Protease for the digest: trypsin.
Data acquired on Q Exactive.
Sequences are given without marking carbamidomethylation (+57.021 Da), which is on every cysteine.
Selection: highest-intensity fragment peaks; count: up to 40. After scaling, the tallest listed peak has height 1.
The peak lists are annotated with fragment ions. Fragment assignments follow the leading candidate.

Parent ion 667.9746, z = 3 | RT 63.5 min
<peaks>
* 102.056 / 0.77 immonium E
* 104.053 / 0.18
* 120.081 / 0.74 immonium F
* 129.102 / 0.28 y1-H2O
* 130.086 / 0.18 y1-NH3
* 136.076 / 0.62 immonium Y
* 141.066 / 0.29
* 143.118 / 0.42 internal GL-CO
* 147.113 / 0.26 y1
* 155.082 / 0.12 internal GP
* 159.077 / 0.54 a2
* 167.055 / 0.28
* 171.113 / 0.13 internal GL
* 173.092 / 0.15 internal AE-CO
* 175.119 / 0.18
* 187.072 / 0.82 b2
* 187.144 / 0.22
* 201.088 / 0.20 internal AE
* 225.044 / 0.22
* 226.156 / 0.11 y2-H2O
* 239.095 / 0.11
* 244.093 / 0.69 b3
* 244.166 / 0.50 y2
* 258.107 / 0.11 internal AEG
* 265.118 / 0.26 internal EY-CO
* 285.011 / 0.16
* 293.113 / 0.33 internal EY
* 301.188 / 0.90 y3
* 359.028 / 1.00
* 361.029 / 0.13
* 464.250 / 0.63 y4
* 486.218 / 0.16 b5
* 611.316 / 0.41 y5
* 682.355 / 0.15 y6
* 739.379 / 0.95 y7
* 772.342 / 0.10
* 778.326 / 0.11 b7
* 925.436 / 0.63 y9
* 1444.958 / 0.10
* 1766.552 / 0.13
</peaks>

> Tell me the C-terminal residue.
That is lysine (K).

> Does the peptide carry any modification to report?
No.

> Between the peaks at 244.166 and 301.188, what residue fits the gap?
It works out to 57.022, which fits glycine (G) (residue mass 57.021).

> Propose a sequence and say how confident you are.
{"DAGLEYEVAEGEGAFYGPK": "confident, 99%"}

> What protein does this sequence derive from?
Threonine--tRNA ligase (thrS, A0A0B7GZ01, Treponema phagedenis), residues 389 to 407.

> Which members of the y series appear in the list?
y1, y2, y3, y4, y5, y6, y7 and y9.

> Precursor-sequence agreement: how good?
The m/z should be 667.9741 in theory, so the error is +0.8 ppm.

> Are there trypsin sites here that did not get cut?
Missed sites: 0.